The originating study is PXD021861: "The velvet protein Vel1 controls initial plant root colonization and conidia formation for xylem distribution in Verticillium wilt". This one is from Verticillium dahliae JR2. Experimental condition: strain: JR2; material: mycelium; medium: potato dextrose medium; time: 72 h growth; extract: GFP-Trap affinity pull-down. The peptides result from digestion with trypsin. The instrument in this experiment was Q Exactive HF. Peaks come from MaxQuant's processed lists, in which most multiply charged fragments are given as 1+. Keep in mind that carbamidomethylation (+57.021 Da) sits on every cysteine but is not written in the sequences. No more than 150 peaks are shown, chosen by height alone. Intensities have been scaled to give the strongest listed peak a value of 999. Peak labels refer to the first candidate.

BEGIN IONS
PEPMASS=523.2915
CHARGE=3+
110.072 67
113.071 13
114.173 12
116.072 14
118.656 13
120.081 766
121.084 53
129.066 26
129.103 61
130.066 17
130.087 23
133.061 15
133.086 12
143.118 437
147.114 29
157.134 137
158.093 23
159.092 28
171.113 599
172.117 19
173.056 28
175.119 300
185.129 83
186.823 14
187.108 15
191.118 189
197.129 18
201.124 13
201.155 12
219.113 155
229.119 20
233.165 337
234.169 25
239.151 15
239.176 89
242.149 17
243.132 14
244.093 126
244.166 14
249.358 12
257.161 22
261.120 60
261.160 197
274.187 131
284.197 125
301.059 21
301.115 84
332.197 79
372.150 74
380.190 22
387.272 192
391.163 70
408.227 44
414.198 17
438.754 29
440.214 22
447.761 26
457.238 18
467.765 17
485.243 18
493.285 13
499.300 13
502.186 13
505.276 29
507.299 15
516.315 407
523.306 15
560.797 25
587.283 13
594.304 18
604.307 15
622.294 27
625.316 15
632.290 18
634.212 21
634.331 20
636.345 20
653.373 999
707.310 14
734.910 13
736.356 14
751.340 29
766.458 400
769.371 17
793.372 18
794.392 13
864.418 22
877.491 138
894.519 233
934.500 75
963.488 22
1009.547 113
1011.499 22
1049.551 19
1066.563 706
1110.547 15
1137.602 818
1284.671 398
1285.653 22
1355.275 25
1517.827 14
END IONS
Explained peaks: {"175.12": "y1 +R", "274.19": "y2 +V", "387.27": "y3 +I", "516.32": "y4 +E", "653.37": "y5 +H", "766.46": "y6 +L", "894.52": "y7 +Q", "447.76": "y7^2", "1009.55": "y8 +D", "505.28": "y8^2", "1066.56": "y9 +G", "1137.60": "y10 +A", "1284.67": "y11 +F", "171.11": "b2 +VA", "284.20": "b3 +L", "158.09": "y1-17", "257.16": "y2-17", "636.35": "y5-17", "877.49": "y7-17", "438.75": "y7-18^2", "560.80": "y10-17^2", "634.33": "y11-17^2", "143.12": "a2", "129.07": "int(AG)", "157.13": "int(AL-28)", "173.06": "int(GD)", "185.13": "int(AL)", "191.12": "int(FA-28)", "219.11": "int(FA)", "233.17": "int(LF-28)", "242.15": "int(QL)", "243.13": "int(EI)", "244.09": "int(DQ)", "261.16": "int(LF)", "301.12": "int(GDQ)", "332.20": "int(ALF)", "372.15": "int(AGDQ)", "391.16": "int(FAGD)", "414.20": "int(GDQL)", "110.07": "immonium H", "120.08": "immonium F", "121.08": "immonium F+i", "172.12": "b2+i", "234.17": "int(LF-28)+i"}
Best hit: VALFAGDQLHEIVR
How sure: secure, 99%
Runners-up: n/a
Mods: none
Elemental formula: C71H114N20O20
Calculated monoisotopic mass: 1566.8518 Da
Bond coverage: 12 of 13
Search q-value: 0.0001
Precursor neutral mass: 1566.853 Da